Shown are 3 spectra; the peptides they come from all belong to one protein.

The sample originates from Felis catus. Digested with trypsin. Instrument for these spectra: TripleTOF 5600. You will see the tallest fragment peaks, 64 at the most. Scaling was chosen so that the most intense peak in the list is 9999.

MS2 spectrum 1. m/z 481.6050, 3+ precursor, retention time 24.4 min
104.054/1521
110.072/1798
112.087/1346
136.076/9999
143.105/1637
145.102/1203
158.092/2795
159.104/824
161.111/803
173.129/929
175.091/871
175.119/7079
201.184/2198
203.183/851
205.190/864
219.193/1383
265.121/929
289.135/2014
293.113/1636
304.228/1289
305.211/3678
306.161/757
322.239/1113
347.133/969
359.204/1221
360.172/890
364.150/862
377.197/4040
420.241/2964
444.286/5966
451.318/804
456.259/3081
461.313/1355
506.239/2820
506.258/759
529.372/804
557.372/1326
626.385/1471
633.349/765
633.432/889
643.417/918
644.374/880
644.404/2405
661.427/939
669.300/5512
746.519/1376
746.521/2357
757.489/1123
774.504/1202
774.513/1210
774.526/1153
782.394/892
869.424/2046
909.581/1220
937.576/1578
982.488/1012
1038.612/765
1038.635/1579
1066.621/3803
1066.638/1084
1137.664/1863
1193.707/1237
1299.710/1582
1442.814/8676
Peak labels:
136.076 immonium Y
1442.814 prec+
175.119 y1+
669.300 y5+
377.197 y3+
1066.621 b6+
305.211 whole tag
506.239 y4+
158.092 y1-NH3+
644.404 b3-NH3+
869.424 y7+
289.135 y2-NH3+
1137.664 b7+
293.113 internal YE
937.576 b5+
104.054 immonium M
746.519 a4+
461.313 b1+
112.087 immonium R-NH3
557.372 b2-NH3+
909.581 a5+
774.513 b4+
757.489 b4-NH3+
982.488 y8+
661.427 b3+
643.417 b3-H2O+
782.394 y6+
360.172 y3-NH3+
633.432 a3+
364.150 internal YEA
306.161 y2+
Peptide: (+304.21)-RLSLYEAMR [99%]

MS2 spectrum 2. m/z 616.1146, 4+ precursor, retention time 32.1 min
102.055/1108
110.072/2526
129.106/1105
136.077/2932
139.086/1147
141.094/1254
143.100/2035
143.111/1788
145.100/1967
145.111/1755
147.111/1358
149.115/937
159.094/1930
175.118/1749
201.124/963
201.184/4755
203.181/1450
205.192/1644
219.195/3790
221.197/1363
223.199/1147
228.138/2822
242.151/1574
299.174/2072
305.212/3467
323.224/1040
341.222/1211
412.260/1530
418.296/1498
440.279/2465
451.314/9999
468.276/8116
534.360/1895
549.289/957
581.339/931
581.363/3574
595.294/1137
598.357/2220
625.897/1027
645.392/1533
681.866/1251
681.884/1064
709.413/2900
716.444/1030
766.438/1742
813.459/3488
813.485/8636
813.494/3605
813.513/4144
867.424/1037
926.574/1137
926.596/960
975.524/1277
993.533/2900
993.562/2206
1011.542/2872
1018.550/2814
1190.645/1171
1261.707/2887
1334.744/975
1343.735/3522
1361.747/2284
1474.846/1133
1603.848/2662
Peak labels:
451.314 y1+
813.485 y5+
468.276 b1+
581.363 b2+
305.212 whole tag
136.077 immonium Y
709.413 b3+
993.533 b7-H2O+
1011.542 b7+
110.072 immonium H
440.279 a1+
766.438 b4+
242.151 internal IAG
645.392 y3+
926.574 y6+
716.444 y4+
Peptide: (+304.21)-YLQGTGSIAGAVLLPAGHK(+304.21) [99%]

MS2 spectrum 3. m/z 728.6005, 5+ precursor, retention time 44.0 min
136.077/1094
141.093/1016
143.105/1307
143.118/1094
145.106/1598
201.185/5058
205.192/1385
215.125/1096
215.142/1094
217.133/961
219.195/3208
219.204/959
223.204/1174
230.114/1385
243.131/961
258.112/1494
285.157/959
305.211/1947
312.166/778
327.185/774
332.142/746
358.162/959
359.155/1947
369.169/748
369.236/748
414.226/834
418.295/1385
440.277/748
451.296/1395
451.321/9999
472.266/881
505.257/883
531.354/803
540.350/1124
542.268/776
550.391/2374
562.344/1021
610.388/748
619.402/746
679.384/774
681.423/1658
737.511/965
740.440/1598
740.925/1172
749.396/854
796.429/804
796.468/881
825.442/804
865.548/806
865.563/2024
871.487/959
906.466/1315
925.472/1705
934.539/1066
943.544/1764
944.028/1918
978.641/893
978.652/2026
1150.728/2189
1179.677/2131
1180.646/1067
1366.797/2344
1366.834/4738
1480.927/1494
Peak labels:
451.321 y1+
550.391 y2+
1366.797 b7+
1150.728 b5+
978.652 b3+
865.563 b2+
305.211 whole tag
359.155 internal TQE
943.544 b12++
681.423 y3+
740.440 b8++
540.350 b4++
934.539 b12-H2O++
737.511 b1+
358.162 internal LED
871.487 b10++
796.468 y4+
531.354 b4-H2O++
610.388 b6-H2O++
619.402 b6++
Peptide: (+304.21)-K(+304.21)QITASELFDSGIITQEMLEDMVK(+304.21) [99%]

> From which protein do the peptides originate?
Epiplakin 1 (EPPK1, A0ABI7VST6).